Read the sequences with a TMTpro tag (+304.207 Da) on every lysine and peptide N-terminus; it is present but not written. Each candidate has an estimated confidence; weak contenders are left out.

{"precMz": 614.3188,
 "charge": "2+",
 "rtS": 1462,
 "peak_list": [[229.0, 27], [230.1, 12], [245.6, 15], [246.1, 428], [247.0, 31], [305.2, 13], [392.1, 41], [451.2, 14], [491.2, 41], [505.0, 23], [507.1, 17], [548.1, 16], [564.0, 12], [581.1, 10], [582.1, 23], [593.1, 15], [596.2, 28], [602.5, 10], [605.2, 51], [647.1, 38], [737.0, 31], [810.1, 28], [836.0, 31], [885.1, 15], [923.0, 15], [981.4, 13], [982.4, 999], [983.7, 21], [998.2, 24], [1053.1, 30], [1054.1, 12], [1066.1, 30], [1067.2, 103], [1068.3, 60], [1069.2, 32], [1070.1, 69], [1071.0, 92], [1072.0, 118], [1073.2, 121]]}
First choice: SVGVM(+31.99)GDAR
Match confidence: very likely, 90%
PTMs: dioxidation on M5; Formula: C43[13C]7H87N13[15N]2O18S; Calculated monoisotopic mass: 1226.6250 Da; Matched intensity: 63%; Bond coverage: 5 of 8; Neutral mass: 1226.623 Da
Fragment annotation: 982.4 b7; 246.1 y2; 605.2 p-H2O^2; 392.1 b1; 491.2 b2; 647.1 b4; 836.0 y8; 737.0 y7; 810.1 b5; 229.0 y2-NH3

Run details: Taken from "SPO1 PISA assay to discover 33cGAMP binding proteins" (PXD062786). The sample was sourced from Bacillus phage SPO1. Infected lysate plus ligand (200 µM) heated 48–58 °C; soluble fraction reduced, alkylated, precipitated, trypsin/LysC digested, TMTpro 16-plex labelled, pooled, high-pH fractionated (6); Orbitrap Eclipse with FAIMS, 180-min nanoLC, SPS-MS3 quantification. Conditions of this sample: material: phage-infected cell lysate; extract: soluble protein after heat treatment (PISA); multiplexed conditions: buffer control, 3′3′-cGAMP 200 µM, 3′3′-cGG 200 µM; heat gradient 48–58 °C. Peptides were generated by digestion with trypsin. MS instrument: Orbitrap Eclipse | fragmentation: CID. Fragments were measured at unit resolution, so match them within 0.5 m/z.